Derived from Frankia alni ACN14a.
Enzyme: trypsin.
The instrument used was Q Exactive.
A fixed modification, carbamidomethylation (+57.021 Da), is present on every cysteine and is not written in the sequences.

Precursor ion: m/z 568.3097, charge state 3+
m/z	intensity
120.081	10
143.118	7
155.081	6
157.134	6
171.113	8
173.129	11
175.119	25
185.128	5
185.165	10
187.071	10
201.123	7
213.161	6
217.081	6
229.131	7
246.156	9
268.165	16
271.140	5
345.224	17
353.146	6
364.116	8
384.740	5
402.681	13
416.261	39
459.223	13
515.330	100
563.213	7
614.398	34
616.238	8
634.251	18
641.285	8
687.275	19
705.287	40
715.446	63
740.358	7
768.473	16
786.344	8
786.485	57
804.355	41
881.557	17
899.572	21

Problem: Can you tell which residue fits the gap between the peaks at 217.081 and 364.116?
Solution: The peaks are 147.035 apart, matching methionine (M) with oxidation with residue mass 147.035.

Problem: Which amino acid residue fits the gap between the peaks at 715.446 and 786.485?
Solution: That is a gap of 71.039, so it matches alanine (A) (residue mass 71.037).

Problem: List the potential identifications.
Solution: TDM[Oxidation]AGAAAVLATVVAVAR
Confidence: 99%
Competing matches: none found

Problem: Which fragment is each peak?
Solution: {"175.119": "y_1", "246.156": "y_2", "345.224": "y_3", "416.261": "y_4", "515.330": "y_5", "614.398": "y_6", "715.446": "y_7", "786.485": "y_8", "899.572": "y_9", "217.081": "b_2", "364.116": "b_3", "563.213": "b_6", "634.251": "b_7", "705.287": "b_8", "804.355": "b_9", "229.131": "y_2-NH3", "768.473": "y_8-H2O", "384.740": "y_8-H2O^2", "881.557": "y_9-H2O", "616.238": "b_7-H2O", "641.285": "b_8-CH4SO", "687.275": "b_8-H2O", "740.358": "b_9-CH4SO", "786.344": "b_9-H2O", "143.118": "int AV-CO", "157.134": "int LA-CO", "171.113": "int AV", "173.129": "int TV-CO", "185.128": "int LA", "185.165": "int VL-CO", "201.123": "int TV", "213.161": "int VL", "271.140": "int AGAA"}

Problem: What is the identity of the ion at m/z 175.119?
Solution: The m/z 175.119 peak is y_1, meaning the last residue (R), charge 1+.

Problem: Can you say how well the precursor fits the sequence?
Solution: Referenced to the computed m/z of 568.3101, the error is -0.6 ppm.

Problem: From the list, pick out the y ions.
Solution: y1, y2, y3, y4, y5, y6, y7, y8 and y9.